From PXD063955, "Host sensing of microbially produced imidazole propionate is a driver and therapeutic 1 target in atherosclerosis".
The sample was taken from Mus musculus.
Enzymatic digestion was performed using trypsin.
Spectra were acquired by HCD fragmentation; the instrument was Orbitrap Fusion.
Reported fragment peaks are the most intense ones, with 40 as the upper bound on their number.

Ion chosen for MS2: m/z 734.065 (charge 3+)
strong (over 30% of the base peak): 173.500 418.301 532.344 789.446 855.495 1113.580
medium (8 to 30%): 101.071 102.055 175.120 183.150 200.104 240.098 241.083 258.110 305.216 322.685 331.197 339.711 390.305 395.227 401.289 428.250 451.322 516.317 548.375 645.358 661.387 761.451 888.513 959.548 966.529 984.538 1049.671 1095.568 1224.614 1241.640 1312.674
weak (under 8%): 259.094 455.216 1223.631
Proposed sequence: [+304.2071]-LNEQVAQEEPLEDLLR, probability 0.99
Formula: C89[13C]7H159N23[15N]2O33
Calculated monoisotopic mass: 2199.1708 Da
Explained intensity: 79%
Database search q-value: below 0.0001
Protein match: Protein RRP5 homolog (Pdcd11, Q6NS46)
Protein's organism: Mus musculus
Observed mass: 2199.173 Da
Residues the ladder does not order: P10-L11
Fragment matches: 855.50 = y7; 789.45 = b4; 418.30 = b1; 532.34 = b2; 1113.58 = y9; 661.39 = b3; 984.54 = y8; 888.51 = b5; 1312.67 = y11; 401.29 = y3; 959.55 = b6; 1241.64 = y10; 175.12 = y1; 305.22 = whole tag; 645.36 = y5; 200.10 = internal AQ; 102.06 = immonium E; 966.53 = y8-H2O; 390.31 = a1; 516.32 = y4; 241.08 = internal EE-H2O; 101.07 = immonium Q; 761.45 = a4; 240.10 = internal EQ-H2O; 1095.57 = y9-H2O; 258.11 = internal EQ; 1224.61 = y10-NH3; 428.25 = y7++; 455.22 = internal PLED; 259.09 = internal EE; 1223.63 = y10-H2O